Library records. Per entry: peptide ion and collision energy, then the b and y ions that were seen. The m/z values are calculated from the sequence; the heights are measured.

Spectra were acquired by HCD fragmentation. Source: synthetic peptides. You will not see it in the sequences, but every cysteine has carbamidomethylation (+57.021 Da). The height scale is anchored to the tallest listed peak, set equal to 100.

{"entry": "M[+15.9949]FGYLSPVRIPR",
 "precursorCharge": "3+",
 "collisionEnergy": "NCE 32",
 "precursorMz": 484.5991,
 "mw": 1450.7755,
 "x": [175.119, 271.182, 272.172, 295.111, 352.133, 369.243, 385.256, 412.759, 469.301, 550.832, 579.343, 652.877, 737.478, 824.510],
 "intensity": [11, 2, 5, 8, 3, 7, 2, 21, 35, 25, 100, 32, 2, 2],
 "ann": ["y(1)", "y(4)++", "y(2)", "b(2)", "b(3)", "y(6)++", "y(3)", "y(7)++", "y(8)++", "y(9)++", "y(10)++", "y(11)++", "y(6)", "y(7)"]}

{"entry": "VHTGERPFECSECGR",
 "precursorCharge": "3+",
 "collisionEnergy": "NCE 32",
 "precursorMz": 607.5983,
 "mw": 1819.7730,
 "x": [175.119, 237.135, 338.182, 392.171, 521.214, 571.224, 608.246, 649.274, 713.796, 742.306, 768.276, 792.830, 861.360, 897.319, 1044.387, 1141.440],
 "intensity": [2, 38, 3, 4, 1, 2, 10, 3, 1, 29, 4, 100, 4, 2, 1, 6],
 "ann": ["y(1)", "b(2)", "b(3)", "y(3)", "y(4)", "y(9)++", "y(5)", "y(10)++", "y(11)++", "y(12)++", "y(6)", "y(13)++", "y(14)++", "y(7)", "y(8)", "y(9)"]}

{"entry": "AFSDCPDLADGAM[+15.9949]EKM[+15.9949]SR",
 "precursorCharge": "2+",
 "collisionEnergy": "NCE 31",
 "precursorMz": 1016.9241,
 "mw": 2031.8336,
 "x": [175.119, 219.113, 262.151, 306.145, 409.186, 421.172, 537.281, 581.202, 620.787, 666.324, 726.827, 793.282, 806.842, 906.366, 907.871, 941.418, 977.403, 981.406, 1056.445, 1092.430, 1127.482, 1240.566, 1355.593, 1452.646],
 "intensity": [20, 50, 25, 18, 21, 39, 26, 44, 8, 18, 81, 25, 100, 26, 61, 96, 22, 8, 59, 28, 73, 34, 6, 54],
 "ann": ["y(1)", "b(2)", "y(2)", "b(3)", "y(3)", "b(4)", "y(4)", "b(5)", "y(11)++", "y(5)", "y(13)++", "b(7)", "y(14)++", "b(8)", "y(16)++", "y(8)", "b(9)", "y(17)++", "y(9)", "b(10)", "y(10)", "y(11)", "y(12)", "y(13)"]}

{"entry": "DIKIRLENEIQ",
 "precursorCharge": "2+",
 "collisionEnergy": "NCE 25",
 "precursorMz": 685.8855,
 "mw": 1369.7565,
 "x": [147.076, 229.118, 260.160, 357.213, 470.297, 491.788, 503.246, 556.309, 571.830, 612.851, 626.398, 628.372, 739.482, 745.373, 868.525, 901.474, 982.568, 1014.558, 1111.611, 1142.653, 1224.695],
 "intensity": [69, 6, 27, 3, 6, 2, 6, 81, 39, 100, 7, 40, 5, 2, 20, 15, 12, 21, 61, 11, 80],
 "ann": ["y(1)", "b(2)", "y(2)", "b(3)", "b(4)", "b(8)++", "y(4)", "b(9)++", "y(9)++", "b(10)++", "b(5)", "y(10)++", "b(6)", "y(6)", "b(7)", "y(7)", "b(8)", "y(8)", "b(9)", "y(9)", "b(10)"]}